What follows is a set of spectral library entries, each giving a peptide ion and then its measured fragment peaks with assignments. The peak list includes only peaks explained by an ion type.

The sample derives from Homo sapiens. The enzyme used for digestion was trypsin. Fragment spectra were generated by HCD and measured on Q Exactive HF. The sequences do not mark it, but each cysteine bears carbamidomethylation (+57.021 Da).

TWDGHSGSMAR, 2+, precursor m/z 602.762
608.280=100 [y6]
260.139=78 [a2]
917.386=76 [y9]
802.360=59 [y8]
175.118=44 [y1]
521.249=42 [y5]
159.091=30 [immonium W]
167.092=24 [internal GH-CO]
745.337=22 [y7]
195.087=20 [internal GH]
543.723=17 [y10-NH3++]
158.092=17 [y1-NH3]
288.133=15 [b2]
364.167=13 [y7-H2O++]
900.361=12 [y9-NH3]
310.114=12 [internal DGH]
899.373=11 [y9-H2O]
401.683=10 [y8++]
302.114=9 [internal WD]
225.098=8 [internal HS]
264.109=8 [internal GHS-H2O]
459.197=8 [y9++]
373.174=8 [y7++]
590.270=8 [y6-H2O]
552.236=8 [y10++]
229.130=7 [y2-NH3]
282.119=7 [internal GHS]
450.191=6 [y9-H2O++]
392.678=6 [y8-H2O++]
Match probability: 99%

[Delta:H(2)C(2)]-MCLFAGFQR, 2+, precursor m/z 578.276
130.068=100 [a1]
290.098=78 [a2]
725.369=69 [y6]
318.093=68 [b2]
838.454=53 [y7]
175.118=40 [y1]
120.080=30 [immonium F]
276.134=26 [internal FQ]
286.150=19 [y2-NH3]
507.265=17 [y4]
998.485=15 [y8]
158.063=9 [b1]
431.177=9 [b3]
490.239=8 [y4-NH3]
303.177=8 [y2]
158.092=7 [y1-NH3]
708.346=6 [y6-NH3]
Match probability: 90%

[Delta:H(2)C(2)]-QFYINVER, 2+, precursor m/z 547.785
136.075=100 [immonium Y]
630.355=78 [y5]
793.418=74 [y6]
517.271=69 [y4]
175.118=57 [y1]
127.086=57 [a1]
274.154=47 [a2]
500.245=18 [y4-NH3]
120.080=17 [immonium F]
249.159=16 [internal YI-CO]
302.149=15 [b2]
403.229=14 [y3]
285.123=14 [b2-NH3]
287.134=13 [y2-NH3]
228.134=13 [internal IN]
391.196=11 [internal YIN]
186.123=10 [internal NV-CO]
940.486=9 [y7]
304.161=8 [y2]
214.118=8 [internal NV]
158.092=7 [y1-NH3]
386.202=6 [y3-NH3]
277.154=6 [internal YI]
613.328=5 [y5-NH3]
Match probability: 90%